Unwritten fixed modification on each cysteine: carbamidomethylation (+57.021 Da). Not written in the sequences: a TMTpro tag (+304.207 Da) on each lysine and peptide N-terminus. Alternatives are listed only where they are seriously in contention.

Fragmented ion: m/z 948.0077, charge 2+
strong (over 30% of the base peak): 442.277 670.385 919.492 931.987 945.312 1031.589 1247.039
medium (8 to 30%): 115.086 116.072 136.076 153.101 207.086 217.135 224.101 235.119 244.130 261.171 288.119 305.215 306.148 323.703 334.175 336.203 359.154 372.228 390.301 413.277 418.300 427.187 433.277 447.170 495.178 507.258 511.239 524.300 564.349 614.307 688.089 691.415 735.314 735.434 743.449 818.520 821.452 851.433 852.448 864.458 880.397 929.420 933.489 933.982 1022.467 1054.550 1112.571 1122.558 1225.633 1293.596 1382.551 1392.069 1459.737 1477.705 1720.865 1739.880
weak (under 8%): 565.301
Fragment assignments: 442.277: y4 | 670.385: y6 | 1477.705: y13 | 418.300: b1 | 735.434: b4 | 864.458: b5 | 1225.633: b8 | 1720.865: b13 | 390.301: a1 | 447.170: internal-TSEE | 305.215: whole tag
Likeliest peptide: LTSEEVFDLDGIPR (prob. 90%)
Elemental formula: C78[13C]7H136N18[15N]2O28; Mass error: -0.0 ppm; Share of listed intensity explained: 25%; Bond coverage: 6 of 13; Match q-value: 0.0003; Organism: Homo sapiens

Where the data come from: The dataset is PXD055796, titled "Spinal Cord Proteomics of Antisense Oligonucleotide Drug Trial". Organism of origin: Homo sapiens. Sample details: run type: fraction series; material: spinal cord tissue; extract: high-pH reversed-phase peptide fraction; fraction: 62. Proteins were proteolysed with trypsin. Instrument: Orbitrap Astral (fragmentation by HCD).